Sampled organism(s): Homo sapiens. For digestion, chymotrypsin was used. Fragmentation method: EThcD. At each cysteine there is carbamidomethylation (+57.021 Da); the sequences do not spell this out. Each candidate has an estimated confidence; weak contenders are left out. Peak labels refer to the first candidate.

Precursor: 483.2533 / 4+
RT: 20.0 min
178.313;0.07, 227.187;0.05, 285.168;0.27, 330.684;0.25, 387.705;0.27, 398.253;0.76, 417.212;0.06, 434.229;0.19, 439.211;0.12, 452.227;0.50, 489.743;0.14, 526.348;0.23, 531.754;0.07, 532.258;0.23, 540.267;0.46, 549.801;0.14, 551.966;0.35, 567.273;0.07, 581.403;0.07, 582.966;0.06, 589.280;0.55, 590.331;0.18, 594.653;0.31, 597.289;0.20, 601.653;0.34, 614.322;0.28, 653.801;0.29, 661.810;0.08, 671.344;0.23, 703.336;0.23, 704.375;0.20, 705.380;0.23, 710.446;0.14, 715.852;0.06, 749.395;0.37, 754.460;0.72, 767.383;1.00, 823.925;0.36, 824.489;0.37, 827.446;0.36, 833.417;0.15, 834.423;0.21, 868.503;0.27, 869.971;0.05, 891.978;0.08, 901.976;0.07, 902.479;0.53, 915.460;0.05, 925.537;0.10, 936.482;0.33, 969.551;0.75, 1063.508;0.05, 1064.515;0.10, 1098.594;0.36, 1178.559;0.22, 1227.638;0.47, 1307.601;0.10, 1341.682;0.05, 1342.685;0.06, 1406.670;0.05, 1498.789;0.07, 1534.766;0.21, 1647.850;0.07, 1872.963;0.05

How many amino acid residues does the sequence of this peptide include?
15 amino acid residues.

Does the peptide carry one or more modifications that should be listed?
Yes, report cyclisation to pyroglutamate on the N-terminus.

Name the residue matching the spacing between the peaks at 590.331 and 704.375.
The match is asparagine (N): gap 114.044, residue mass 114.043.

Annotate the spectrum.
  285.168 c2
  398.253 c3
  417.212 z6++
  434.229 z3
  489.743 y7++
  526.348 c4
  531.754 y8-NH3++
  532.258 z8++
  540.267 y8++
  549.801 c9++
  551.966 c13+++
  589.280 z9++
  590.331 z4
  594.653 c14+++
  597.289 y9++
  601.653 z14+++
  614.322 c10++
  653.801 z10++
  661.810 y10++
  671.344 c11++
  703.336 z11++
  704.375 z5
  705.380 z5+H
  749.395 c12++
  754.460 c6
  767.383 z12++
  823.925 z13++
  827.446 c13++
  833.417 z6
  834.423 z6+H
  868.503 c7
  901.976 z14++
  969.551 c8
  1063.508 z8
  1064.515 z8+H
  1098.594 c9
  1178.559 z9+H
  1227.638 c10
  1307.601 z10+H
  1341.682 c11
  1342.685 c11 iso1
  1406.670 z11+H
  1534.766 z12+H
  1647.850 z13+H

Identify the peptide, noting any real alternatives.
(-17.03)-QRIKVENTEENRRQF (99%)

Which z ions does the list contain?
z3, z4, z5, z6, z8, z9, z10, z11, z12, z13 and z14.

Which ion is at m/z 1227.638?
The identity of the m/z 1227.638 peak is c10: the first 10 residues (QRIKVENTEE), charge 1+.

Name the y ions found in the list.
y7, y8, y9 and y10.

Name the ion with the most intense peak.
The ion z12++ accounts for m/z 767.383: the last 12 residues (KVENTEENRRQF), charge 2+.